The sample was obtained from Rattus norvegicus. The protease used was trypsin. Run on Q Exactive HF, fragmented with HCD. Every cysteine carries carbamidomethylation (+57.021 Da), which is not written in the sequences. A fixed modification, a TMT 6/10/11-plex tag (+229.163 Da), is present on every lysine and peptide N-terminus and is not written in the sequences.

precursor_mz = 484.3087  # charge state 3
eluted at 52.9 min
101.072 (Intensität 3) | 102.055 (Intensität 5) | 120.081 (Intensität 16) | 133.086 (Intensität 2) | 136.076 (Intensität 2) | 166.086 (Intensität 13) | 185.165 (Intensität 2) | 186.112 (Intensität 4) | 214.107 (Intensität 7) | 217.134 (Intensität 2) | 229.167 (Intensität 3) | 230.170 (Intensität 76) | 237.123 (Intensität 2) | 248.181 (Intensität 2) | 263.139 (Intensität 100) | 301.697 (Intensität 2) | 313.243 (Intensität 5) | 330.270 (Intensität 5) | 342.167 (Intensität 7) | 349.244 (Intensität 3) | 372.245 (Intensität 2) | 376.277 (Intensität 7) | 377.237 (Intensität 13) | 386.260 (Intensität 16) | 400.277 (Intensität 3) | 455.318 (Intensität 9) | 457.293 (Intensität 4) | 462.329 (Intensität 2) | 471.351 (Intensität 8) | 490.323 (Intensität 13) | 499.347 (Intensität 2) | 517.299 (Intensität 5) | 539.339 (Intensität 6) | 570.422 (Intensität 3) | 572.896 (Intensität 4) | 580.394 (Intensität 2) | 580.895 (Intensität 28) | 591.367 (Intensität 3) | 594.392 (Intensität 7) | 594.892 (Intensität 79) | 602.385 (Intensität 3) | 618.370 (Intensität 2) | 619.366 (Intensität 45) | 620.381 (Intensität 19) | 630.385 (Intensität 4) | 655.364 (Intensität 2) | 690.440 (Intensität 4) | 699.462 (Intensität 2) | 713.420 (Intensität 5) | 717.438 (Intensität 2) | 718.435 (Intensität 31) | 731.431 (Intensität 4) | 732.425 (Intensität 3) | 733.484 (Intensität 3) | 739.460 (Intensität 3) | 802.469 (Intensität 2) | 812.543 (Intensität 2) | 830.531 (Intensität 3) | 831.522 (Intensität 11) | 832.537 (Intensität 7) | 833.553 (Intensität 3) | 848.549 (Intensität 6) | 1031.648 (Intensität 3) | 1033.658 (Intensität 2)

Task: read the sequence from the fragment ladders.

Precursor record: m/z 484.3087 | charge 3+ | neutral mass 1449.904 Da.

y ions read from the C-terminal end; the starting point is water plus a proton (19.018):
y1 166.086: +147.068 = F
y2 263.139: +97.053 = P
y4 733.484: +470.345 = tentatively K(+229.16) + L/I, order unknown
Gap between the last y ion and the whole peptide (MH+): 717.43 = residues not identified by this step

Start at 1.007 (a proton) and follow the b series from the N-terminus:
b1 377.237: +376.230 = F with the terminal +229.16
b2 490.323: +113.086 = L/I
b3 619.366: +129.043 = E
b4 718.435: +99.069 = V
b5 831.522: +113.087 = L/I
Last b ion to whole peptide (MH+, less water): 601.38 = residues not identified by this step

From b 831.522, y 263.139 and the neutral mass: 357.26 = K(+229.16)

We match the spectrum to FLEVIKPF, calculated mass 1449.900 Da. The masses do not tell L from I, so that choice is not read from the ladders.

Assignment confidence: 99%
Annotation: imm(E) 102.055; imm(F) 120.081; y1 166.086; cleaved tag 230.170; y2 263.139; a1 349.244; b1 377.237; KP internal 455.318; a2 462.329; IK internal 471.351; b2 490.323; VIK internal 570.422; a3 591.367; b6++ 594.892; y3-H2O 602.385; b3 619.366; a4 690.440; EVIK internal 699.462; b4 718.435; y4 733.484; b5 831.522